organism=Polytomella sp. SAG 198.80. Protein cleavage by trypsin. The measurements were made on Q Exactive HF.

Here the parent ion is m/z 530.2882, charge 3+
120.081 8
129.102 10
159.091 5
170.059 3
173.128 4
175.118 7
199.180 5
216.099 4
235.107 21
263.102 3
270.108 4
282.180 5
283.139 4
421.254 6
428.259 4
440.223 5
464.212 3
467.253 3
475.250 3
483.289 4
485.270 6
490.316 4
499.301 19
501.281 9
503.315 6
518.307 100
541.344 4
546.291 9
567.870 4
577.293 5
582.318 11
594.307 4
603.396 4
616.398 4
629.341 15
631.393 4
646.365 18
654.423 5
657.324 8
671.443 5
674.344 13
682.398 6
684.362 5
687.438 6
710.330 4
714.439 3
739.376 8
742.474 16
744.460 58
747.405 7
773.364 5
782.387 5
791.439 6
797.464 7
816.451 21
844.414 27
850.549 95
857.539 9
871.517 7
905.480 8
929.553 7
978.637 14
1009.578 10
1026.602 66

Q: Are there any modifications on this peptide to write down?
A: No modifications to list.

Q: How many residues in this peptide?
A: Residues: 14.

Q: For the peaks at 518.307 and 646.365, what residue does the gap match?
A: The difference is 128.058, which corresponds to glutamine (Q), residue mass 128.059.

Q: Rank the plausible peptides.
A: DFDGKPLAVQPFVR - near certain

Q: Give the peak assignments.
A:
| m/z | ion |
|---|---|
| 518.307 | y(4) |
| 1026.602 | y(9) |
| 844.414 | b(8) |
| 235.107 | a(2) |
| 646.365 | y(5) |
| 629.341 | y(5)-NH3 |
| 1009.578 | y(9)-NH3 |
| 501.281 | y(4)-NH3 |
| 120.081 | immonium F |
| 929.553 | y(8) |
| 175.118 | y(1) |
| 421.254 | y(3) |
| 282.180 | internal-PLA |
| 263.102 | b(2) |

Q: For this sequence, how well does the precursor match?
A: theoretical_mz=530.2876; error=+1.2 ppm.

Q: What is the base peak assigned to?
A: m/z 518.307 corresponds to y(4), i.e. the last 4 residues (PFVR), charge 1+.